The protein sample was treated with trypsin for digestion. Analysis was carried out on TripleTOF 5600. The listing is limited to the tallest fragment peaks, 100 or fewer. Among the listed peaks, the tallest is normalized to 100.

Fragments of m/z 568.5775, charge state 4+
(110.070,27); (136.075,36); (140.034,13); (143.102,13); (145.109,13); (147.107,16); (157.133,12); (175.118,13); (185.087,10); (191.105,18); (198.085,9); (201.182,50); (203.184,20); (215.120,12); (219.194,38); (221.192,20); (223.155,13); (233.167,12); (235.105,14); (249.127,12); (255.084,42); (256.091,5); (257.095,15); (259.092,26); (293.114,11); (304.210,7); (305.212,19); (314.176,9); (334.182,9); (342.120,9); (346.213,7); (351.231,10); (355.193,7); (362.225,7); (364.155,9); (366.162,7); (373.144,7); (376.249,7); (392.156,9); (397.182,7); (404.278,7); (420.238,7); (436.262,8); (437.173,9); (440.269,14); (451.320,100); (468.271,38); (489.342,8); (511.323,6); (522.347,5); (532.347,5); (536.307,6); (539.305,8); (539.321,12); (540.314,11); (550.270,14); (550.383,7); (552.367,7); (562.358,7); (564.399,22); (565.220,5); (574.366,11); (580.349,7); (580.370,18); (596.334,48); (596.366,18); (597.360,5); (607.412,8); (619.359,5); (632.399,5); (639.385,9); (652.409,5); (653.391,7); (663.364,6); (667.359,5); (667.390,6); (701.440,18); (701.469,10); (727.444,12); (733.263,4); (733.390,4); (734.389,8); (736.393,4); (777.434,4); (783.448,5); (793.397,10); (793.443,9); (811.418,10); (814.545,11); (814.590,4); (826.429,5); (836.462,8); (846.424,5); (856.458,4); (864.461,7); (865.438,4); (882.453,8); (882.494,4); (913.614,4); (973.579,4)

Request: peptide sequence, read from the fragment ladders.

The uncharged mass of the precursor at m/z 568.5775 (4+) is 2270.281 Da.

The y ladder begins at 19.018 (water plus a proton) and is read from the C-terminus:
y1 451.320: +432.302 = K(+304.21)
y2 564.399: +113.079 = L/I
y3 701.469: +137.070 = H
y4 814.545: +113.076 = L/I
y5 913.614: +99.069 = V
From the last y ion to the whole peptide (MH+): 1357.67 = a gap that this step does not resolve

Series: b; read from: N-terminus; start: a proton (1.007):
b1 468.271: +467.264 = Y with the terminal +304.21
b2 539.321: +71.050 = A
b3 596.334: +57.013 = G
b4 667.359: +71.025 = A
b6 811.418: +144.059 = perhaps G + S (order unknown)
b7 882.453: +71.035 = A

The complement of y 913.614 lies 476.23 from b 882.453: a gap that this step does not resolve

From these steps alone: [iTRAQ8plex]-YAGA[144.059 Da]A[476.23 Da]VLHLK[iTRAQ8plex]. L stands for leucine or isoleucine, which have the same mass.

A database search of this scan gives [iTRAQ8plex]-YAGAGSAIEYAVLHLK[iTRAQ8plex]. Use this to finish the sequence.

The gap of 144.059 is GS, calculated 144.053.
The gap of 476.23 is IEYA, calculated 476.227.
Whole peptide: calculated 2270.288 Da, measured 2270.281.

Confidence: 99%
Fragment assignments: 110.070: Imm-H; 136.075: Imm-Y; 305.212: y5(3+); 351.231: y3(2+); 451.320: y1; 468.271: b1; 511.323: a2; 539.321: b2; 564.399: y2; 574.366: y7(2+); 596.334: b3; 667.359: b4; 701.469: y3; 811.418: b6; 814.545: y4; 864.461: b7-H2O; 882.453: b7; 913.614: y5